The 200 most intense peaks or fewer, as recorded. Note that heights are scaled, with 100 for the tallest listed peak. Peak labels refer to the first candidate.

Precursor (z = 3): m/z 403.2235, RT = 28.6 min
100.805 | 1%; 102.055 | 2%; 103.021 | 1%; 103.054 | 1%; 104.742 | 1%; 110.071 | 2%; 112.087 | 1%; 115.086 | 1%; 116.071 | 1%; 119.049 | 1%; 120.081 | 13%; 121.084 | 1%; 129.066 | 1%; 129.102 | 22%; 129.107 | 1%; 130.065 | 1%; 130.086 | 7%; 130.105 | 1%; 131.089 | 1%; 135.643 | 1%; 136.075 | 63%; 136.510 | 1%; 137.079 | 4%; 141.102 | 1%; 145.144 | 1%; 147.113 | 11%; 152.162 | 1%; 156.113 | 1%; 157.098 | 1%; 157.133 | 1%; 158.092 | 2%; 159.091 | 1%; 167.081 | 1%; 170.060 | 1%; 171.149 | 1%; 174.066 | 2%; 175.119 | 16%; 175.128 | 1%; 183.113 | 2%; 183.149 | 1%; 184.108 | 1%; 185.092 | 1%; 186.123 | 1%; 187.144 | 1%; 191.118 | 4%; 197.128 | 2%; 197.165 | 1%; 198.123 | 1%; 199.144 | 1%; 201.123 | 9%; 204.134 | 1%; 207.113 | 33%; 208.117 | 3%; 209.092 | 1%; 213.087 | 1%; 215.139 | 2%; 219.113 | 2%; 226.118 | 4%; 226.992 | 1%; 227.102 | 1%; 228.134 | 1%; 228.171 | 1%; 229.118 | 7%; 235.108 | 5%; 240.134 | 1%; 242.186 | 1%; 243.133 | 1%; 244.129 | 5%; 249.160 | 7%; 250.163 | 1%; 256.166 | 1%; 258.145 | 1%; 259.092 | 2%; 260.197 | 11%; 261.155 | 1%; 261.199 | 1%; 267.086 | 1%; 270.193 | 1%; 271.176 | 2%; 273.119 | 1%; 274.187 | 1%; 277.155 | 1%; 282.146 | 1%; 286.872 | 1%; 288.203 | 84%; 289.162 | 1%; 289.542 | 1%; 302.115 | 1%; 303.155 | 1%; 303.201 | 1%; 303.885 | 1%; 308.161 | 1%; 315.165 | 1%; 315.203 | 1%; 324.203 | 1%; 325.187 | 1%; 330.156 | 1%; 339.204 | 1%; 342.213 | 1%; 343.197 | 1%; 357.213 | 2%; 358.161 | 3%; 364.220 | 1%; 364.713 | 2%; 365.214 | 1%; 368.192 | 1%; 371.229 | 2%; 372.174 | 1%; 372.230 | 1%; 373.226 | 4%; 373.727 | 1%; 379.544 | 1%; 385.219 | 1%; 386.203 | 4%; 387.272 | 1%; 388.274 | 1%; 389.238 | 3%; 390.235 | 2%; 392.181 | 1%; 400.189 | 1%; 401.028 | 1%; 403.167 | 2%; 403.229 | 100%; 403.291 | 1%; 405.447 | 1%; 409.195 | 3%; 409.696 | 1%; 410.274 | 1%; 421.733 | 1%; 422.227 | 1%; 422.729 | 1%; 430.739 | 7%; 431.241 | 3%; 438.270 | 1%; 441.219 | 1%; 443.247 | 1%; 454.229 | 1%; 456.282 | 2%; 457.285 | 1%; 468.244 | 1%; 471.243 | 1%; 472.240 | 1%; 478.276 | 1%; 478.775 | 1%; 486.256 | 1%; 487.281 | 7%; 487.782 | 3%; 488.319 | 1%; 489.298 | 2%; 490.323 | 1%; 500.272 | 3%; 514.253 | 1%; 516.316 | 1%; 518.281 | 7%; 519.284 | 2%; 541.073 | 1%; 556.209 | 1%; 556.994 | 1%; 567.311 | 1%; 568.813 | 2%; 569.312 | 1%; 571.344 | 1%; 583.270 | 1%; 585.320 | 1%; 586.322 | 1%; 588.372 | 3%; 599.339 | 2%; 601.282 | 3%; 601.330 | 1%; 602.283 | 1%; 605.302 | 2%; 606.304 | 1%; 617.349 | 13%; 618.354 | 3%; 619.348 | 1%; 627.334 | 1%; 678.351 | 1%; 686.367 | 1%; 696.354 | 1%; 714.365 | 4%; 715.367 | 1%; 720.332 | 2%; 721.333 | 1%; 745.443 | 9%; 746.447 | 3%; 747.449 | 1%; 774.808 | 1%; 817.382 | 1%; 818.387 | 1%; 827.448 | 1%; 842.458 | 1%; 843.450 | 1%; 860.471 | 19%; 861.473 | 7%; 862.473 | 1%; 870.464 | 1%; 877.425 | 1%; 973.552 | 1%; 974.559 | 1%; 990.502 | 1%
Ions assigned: y1 +K 147.113, y2 +L 260.197, y3 +E 389.238, y4 +E 518.281, y5 +V 617.349, y6 +K 745.443, y6²⁺ 373.226, y7 +N(+0.98) 860.471, y7²⁺ 430.739, y8 +I 973.552, y8²⁺ 487.281, y9²⁺ +Y 568.813, y9³⁺ 379.544, b2 +AY 235.108, y1-H2O 129.102, y1-NH3 130.086, y2-H2O 242.186, y3-H2O 371.229, y4-H2O 500.272, y5-H2O 599.339, y6-H2O²⁺ 364.220, y6-NH3²⁺ 364.713, y7-H2O 842.458, y7-NH3 843.450, y7-H2O²⁺ 421.733, y7-NH3²⁺ 422.227, y8-H2O²⁺ 478.276, a2 207.113, int. IN(+0.98)-CO 201.123, int. EL-CO 215.139, int. KV 228.171, int. IN(+0.98) 229.118, int. EL 243.133, int. N(+0.98)K 244.129, int. YI-CO 249.160, int. EE 259.092, int. YI 277.155, int. N(+0.98)KV 343.197, int. IN(+0.98)K 357.213, int. VEE 358.161, int. EEL 372.174, int. YIN(+0.98) 392.181, int. IN(+0.98)KV 456.282, int. VEEL 471.243, int. N(+0.98)KVE 472.240, int. KVEE 486.256, E immonium 102.055, Y immonium 136.075, y1-NH3 M+1 131.089, Y immonium M+1 137.079, a2 M+1 208.117, int. YI-CO M+1 250.163, y2 M+1 261.199, y6-NH3²⁺ M+1 365.214, y3-H2O M+1 372.230, y6²⁺ M+1 373.727, y7-NH3²⁺ M+1 422.729, y7²⁺ M+1 431.241, int. IN(+0.98)KV M+1 457.285, y8-H2O²⁺ M+1 478.775, y8²⁺ M+1 487.782, y4 M+1 519.284, y9²⁺ M+1 569.312, y5 M+1 618.354, y6 M+1 746.447, y6 M+2 747.449, y7 M+1 861.473, y7 M+2 862.473, y8 M+1 974.559
Candidates: {"AYIN(+0.98)KVEELK": "confident"}
Modified residues: deamidation on N4 | Chemical formula: C55H90N12O18 | Monoisotopic mass: 1206.6496 Da | Error: -0.8 ppm | Share of listed intensity explained: 50% | Backbone bonds with an ion: 9 of 9 | Source protein: Acyl-CoA-binding protein (DBI, P07108) | Observed mass: 1206.649 Da | Residues whose order the peaks leave open: none

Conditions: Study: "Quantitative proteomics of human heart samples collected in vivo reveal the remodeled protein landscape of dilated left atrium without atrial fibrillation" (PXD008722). The origin of the sample is Homo sapiens. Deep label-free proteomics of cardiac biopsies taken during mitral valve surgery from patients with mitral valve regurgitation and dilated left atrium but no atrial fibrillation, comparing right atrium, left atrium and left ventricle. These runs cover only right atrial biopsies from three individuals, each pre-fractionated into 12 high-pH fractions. Conditions of this sample: material: right atrium biopsy; clinical group: mitral valve regurgitation; fraction: 10. Proteins were cut into peptides with trypsin. The measurements used Q Exactive as the mass spectrometer and HCD for fragmentation.